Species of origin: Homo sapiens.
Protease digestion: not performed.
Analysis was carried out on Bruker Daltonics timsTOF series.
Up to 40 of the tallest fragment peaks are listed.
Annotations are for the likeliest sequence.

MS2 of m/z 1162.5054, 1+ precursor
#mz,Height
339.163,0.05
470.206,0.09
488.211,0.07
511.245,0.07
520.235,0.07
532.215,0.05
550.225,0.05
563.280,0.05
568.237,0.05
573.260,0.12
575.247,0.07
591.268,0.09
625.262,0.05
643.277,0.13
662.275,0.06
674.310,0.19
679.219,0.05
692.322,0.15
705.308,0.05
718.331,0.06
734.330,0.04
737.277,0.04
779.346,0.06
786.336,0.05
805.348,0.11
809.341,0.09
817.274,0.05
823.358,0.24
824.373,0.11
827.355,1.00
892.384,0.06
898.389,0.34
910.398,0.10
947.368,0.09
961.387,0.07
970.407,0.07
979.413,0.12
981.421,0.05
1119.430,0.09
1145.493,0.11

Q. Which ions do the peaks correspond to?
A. internal-PSATM = 488.211, b5 = 520.235, a6 = 563.280, b6-H2O = 573.260, internal-PSATMS = 575.247, b6 = 591.268, y6-H2O = 625.262, y6 = 643.277, b7-H2O = 674.310, b7 = 692.322, b8-H2O = 805.348, y8-H2O = 809.341, b8 = 823.358, b8 iso1 = 824.373, y8 = 827.355, b9-H2O = 892.384, y9 = 898.389, b9 = 910.398, b10-H2O = 979.413, y10-H2O = 981.421, prec-NH3 = 1145.493

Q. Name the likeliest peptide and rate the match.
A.
- YTAPSATMSSF 0.99

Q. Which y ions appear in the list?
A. y6, y8 and y9.